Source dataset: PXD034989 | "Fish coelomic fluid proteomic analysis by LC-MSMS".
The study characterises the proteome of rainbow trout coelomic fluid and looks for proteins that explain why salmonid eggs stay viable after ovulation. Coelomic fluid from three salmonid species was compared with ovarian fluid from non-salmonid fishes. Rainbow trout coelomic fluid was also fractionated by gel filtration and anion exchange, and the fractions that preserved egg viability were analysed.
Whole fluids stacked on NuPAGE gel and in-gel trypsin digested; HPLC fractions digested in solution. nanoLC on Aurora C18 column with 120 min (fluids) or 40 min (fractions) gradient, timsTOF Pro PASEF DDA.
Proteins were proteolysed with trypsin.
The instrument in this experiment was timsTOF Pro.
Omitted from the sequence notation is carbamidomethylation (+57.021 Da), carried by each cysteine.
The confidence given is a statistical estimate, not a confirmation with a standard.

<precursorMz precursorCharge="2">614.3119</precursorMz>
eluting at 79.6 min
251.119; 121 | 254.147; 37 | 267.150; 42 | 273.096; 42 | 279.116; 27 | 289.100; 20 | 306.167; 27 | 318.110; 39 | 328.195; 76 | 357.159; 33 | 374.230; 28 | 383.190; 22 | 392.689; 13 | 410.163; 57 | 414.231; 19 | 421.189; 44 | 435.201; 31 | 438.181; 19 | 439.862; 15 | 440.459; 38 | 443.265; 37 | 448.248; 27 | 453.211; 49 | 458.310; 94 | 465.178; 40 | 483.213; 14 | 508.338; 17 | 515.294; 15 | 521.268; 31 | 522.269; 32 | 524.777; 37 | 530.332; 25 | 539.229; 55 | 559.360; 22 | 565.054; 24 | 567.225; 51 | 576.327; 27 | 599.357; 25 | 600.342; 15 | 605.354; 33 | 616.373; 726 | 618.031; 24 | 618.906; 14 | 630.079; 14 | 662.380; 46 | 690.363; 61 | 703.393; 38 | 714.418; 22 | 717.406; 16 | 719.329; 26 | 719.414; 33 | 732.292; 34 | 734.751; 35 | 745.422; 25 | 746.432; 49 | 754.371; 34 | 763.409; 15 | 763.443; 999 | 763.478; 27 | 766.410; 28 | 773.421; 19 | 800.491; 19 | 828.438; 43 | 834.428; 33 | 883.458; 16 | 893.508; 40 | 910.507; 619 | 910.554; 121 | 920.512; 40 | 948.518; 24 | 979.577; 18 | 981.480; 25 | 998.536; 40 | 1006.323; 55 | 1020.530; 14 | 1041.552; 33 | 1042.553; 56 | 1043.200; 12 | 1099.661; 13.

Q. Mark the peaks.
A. 251.12 [int MF-CO], 279.12 [int MF], 318.11 [b3], 328.20 [y3-NH3], 453.21 [int FFGT], 458.31 [y4], 465.18 [b4], 559.36 [y5], 599.36 [y6-NH3], 616.37 [y6], 745.42 [y7-H2O], 763.44 [y7], 910.51 [y8], 1041.55 [y9]

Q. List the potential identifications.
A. DAMFFGTIGIR [secure]

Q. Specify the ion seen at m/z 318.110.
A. At m/z 318.110 the ion is b3, which denotes the first 3 residues (DAM), charge 1+.